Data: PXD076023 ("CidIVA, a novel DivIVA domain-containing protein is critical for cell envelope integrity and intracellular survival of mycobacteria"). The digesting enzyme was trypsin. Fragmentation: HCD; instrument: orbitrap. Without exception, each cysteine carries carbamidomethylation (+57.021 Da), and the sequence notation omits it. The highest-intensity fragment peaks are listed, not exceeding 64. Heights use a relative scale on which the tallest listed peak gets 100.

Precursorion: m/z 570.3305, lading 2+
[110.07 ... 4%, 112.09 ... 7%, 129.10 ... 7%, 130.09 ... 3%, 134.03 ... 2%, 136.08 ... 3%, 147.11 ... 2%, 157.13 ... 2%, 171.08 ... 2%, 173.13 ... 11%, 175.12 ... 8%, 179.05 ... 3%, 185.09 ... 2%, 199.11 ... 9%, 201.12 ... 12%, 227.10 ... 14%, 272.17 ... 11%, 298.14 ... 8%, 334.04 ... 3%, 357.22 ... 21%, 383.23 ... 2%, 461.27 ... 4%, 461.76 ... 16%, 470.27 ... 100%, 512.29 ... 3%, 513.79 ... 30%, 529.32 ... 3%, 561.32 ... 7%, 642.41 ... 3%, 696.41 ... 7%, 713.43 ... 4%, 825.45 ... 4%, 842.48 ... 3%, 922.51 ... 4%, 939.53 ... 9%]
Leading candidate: LSPEAITRPR [0.99]
PTMs: none
Molecular formula: C49H86N16O15
Mass error: +0.5 ppm
Bonds covered: 8 of 9
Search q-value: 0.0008
Matched peaks: Imm-R-NH3 = 112.09; a2 = 173.13; y1 = 175.12; int SP = 185.09; int PE-CO = 199.11; b2 = 201.12; int PE = 227.10; y2 = 272.17; int PEA = 298.14; y6²⁺ = 357.22; y8-H2O²⁺ = 461.27; y8-NH3²⁺ = 461.76; y8²⁺ = 470.27; y4-NH3 = 512.29; y9²⁺ = 513.79; y4 = 529.32; precursor-H2O²⁺ = 561.32; y5 = 642.41; y6-NH3 = 696.41; y7-NH3 = 825.45; y7 = 842.48; y8-NH3 = 922.51; y8 = 939.53